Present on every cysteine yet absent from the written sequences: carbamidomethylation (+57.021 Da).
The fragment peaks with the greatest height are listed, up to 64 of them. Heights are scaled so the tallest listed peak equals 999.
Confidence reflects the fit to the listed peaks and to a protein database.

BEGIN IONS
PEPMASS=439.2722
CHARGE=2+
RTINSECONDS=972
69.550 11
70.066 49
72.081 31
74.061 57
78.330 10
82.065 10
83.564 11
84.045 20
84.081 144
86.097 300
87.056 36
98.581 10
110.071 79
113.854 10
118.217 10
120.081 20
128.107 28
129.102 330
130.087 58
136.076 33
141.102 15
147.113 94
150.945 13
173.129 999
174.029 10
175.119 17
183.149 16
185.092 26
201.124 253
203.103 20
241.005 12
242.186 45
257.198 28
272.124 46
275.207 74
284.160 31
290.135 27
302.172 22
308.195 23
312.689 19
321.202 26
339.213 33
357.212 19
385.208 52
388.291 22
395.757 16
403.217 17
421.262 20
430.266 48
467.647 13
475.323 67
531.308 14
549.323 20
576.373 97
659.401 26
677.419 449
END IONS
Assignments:
74.061,Imm-T
84.081,Imm-K-NH3
86.097,Imm-L/I
129.102,y1-H2O
130.087,y1-NH3
147.113,y1
173.129,a2
185.092,internal TT-H2O
201.124,b2
203.103,internal TT
242.186,internal LK
257.198,y2-H2O
272.124,internal TTS-H2O
275.207,y2
284.160,b3-H2O
290.135,internal TTS
302.172,b3
339.213,y6(2+)
357.212,b7-H2O(2+)
385.208,b4-H2O
388.291,y3
395.757,y7(2+)
403.217,b4
430.266,prec-H2O(2+)
475.323,y4
576.373,y5
659.401,y6-H2O
677.419,y6
Rank 1: SLTTSLKK, probability 99%
Elemental formula: C38H72N10O13
Calculated mass: 876.5280 Da
Precursor error: +2.1 ppm
Share of listed intensity explained: 85%
Protein's organism: Anaerostipes caccae
Neutral mass: 876.530 Da
Residues whose order the peaks leave open: none

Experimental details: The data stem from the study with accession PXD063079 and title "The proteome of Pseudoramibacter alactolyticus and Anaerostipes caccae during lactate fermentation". Species listed for the study: Anaerostipes caccae and Pseudoramibacter alactolyticus. Sample details: material: cells; time: mid-exponential phase. The protein sample was treated with trypsin for digestion. MS2 spectra: HCD, acquired on Q Exactive.